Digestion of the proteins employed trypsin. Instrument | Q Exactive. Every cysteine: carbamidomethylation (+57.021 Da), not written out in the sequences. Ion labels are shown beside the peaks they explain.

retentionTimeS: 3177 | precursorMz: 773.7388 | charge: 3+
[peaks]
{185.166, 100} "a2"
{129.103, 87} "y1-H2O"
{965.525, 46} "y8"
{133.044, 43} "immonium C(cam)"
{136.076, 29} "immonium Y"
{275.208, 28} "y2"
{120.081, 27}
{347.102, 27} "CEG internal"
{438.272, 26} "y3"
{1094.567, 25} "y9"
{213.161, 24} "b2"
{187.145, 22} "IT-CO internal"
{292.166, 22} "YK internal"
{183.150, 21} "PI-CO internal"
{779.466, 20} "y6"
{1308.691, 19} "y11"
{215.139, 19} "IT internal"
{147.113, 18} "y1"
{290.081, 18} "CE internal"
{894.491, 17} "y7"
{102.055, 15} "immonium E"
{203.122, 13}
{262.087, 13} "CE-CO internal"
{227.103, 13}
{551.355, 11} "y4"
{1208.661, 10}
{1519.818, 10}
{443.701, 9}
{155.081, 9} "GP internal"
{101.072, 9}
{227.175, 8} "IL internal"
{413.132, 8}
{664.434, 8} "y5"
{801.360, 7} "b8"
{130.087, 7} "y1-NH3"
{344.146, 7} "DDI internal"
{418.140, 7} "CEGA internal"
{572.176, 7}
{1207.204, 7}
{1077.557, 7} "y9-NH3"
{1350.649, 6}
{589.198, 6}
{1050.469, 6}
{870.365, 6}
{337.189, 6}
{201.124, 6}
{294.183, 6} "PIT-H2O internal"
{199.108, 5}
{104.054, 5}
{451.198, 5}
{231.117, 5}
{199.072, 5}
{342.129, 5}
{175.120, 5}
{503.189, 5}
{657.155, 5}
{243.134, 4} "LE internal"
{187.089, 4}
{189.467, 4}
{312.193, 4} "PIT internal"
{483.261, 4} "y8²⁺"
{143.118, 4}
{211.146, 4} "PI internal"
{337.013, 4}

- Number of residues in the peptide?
  The peptide is 21 residues long.

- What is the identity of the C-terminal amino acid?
  Residue: lysine (K).

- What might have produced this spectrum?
  LVCEGANGPITLEADDILYKK [secure, 99%]

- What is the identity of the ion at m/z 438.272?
  Ion y3 is the peak at m/z 438.272: the last 3 residues (YKK), charge 1+.

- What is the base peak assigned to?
  The ion at m/z 185.166 is a2, corresponding to the first 2 residues (LV), charge 1+, minus CO.

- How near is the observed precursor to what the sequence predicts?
  Taking 773.7349 as the calculated m/z, the error equals +5.1 ppm.

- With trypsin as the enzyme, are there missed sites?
  Missed after K20; count 1.